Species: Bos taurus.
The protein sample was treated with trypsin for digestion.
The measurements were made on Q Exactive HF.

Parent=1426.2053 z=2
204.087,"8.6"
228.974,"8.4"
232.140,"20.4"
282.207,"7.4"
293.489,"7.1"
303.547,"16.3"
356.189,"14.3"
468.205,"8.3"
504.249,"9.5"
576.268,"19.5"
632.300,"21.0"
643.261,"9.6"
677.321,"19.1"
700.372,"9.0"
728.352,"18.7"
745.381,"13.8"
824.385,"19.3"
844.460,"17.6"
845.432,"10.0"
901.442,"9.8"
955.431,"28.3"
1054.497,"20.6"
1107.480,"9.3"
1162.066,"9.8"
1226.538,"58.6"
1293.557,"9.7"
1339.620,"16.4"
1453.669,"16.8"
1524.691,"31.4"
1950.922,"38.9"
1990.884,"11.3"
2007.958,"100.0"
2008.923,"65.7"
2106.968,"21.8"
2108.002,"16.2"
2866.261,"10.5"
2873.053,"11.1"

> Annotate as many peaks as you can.
y(2) (232.140); NQL internal (356.189); b(4) (504.249); y(6) (576.268); b(5) (632.300); y(7) (677.321); b(6)-NH3 (728.352); b(6) (745.381); y(8) (824.385); b(7) (844.460); y(9) (955.431); y(10) (1054.497); y(12) (1226.538); y(13) (1339.620); y(14) (1453.669); y(15) (1524.691); y(19) (1950.922); y(20)-NH3 (1990.884); y(20) (2007.958)

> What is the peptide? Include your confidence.
LFENQLVGPESIANIGDVMFTGTADGR (99%)

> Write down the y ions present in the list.
y2, y6, y7, y8, y9, y10, y12, y13, y14, y15, y19 and y20.

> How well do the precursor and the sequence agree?
The expected m/z is 1426.2002, making the error +3.6 ppm.